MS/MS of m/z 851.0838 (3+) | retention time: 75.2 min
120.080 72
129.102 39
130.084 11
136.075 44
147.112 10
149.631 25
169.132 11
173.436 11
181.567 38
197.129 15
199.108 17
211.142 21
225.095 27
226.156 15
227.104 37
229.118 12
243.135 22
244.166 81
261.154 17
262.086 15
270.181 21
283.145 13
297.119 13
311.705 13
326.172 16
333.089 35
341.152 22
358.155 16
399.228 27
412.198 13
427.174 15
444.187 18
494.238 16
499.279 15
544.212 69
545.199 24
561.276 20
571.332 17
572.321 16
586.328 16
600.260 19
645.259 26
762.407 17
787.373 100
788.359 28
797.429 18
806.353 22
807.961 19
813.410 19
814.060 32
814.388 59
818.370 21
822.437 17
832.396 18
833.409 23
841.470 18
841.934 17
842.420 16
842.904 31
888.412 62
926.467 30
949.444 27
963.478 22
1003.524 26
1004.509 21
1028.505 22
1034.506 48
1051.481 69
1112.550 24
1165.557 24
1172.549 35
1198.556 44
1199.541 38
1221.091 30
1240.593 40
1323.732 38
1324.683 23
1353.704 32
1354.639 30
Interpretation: GVLELEGVEGQELFYTPEMADPK
ID confidence: 0.99
Mods: none | Chemical formula: C114H175N25O39S | Calculated mass: 2550.2200 Da | Matched intensity: 34% | Backbone bonds with an ion: 12 of 22 | Protein: Agrin (AGRN, O00468) | Species: Homo sapiens | Specificity: one end was not made by the enzyme | Order taken from the database: G1-L3, L5-V8, G10-E12, P17-E18, M19-D21
Fragment annotation: 147.112 y1; 244.166 y2; 561.276 y5; 787.373 y7; 888.412 y8; 1051.481 y9; 1198.556 y10; 270.181 b3; 399.228 b4; 797.429 b8; 926.467 b9; 1240.593 b12; 1353.704 b13; 130.084 y1-17; 226.156 y2-18; 129.102 a2; 120.080 imm F; 136.075 imm Y

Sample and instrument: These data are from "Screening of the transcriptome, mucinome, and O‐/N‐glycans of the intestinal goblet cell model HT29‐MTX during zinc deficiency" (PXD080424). Organism: Homo sapiens. Enzyme used for proteolysis: trypsin. The measurements used Orbitrap Eclipse as the mass spectrometer and HCD for fragmentation.